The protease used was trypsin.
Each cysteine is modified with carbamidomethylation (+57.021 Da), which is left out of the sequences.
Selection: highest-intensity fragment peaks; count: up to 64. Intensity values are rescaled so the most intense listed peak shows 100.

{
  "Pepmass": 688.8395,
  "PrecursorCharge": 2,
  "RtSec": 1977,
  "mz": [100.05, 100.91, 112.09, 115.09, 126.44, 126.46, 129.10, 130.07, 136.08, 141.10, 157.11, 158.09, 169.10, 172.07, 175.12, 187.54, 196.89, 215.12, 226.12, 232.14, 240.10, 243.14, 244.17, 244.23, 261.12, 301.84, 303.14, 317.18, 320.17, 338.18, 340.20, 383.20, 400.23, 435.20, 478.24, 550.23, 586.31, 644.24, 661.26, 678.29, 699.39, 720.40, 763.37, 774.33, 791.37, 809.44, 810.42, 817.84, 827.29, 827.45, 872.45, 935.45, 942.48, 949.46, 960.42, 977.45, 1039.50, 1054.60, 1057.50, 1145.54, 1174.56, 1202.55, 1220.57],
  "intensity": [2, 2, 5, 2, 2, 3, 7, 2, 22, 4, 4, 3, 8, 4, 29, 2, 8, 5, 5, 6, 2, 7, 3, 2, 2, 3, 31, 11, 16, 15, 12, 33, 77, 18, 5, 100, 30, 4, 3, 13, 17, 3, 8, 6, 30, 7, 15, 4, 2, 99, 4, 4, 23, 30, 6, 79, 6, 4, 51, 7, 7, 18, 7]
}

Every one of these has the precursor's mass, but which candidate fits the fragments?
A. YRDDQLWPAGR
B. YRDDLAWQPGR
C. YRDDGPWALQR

The peptide is YRDDQLWPAGR (A). Per candidate, the matched b and y ions number 16 for A, 10 for B and 8 for C.

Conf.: secure, 99%
Ion assignments: 175.12 y1, 232.14 y2, 400.23 y4, 586.31 y5, 699.39 y6, 827.45 y7, 942.48 y8, 1057.50 y9, 320.17 b2, 435.20 b3, 550.23 b4, 678.29 b5, 791.37 b6, 977.45 b7, 1145.54 b9, 1202.55 b10, 157.11 y1-H2O, 158.09 y1-NH3, 215.12 y2-NH3, 383.20 y4-NH3, 810.42 y7-NH3, 1039.50 y9-H2O, 303.14 b2-NH3, 661.26 b5-NH3, 774.33 b6-NH3, 960.42 b7-NH3, 763.37 a6, 949.46 a7, 1174.56 a10, 141.10 int PA-CO, 169.10 int PA, 226.12 int PAG, 112.09 imm(R-NH3), 136.08 imm(Y)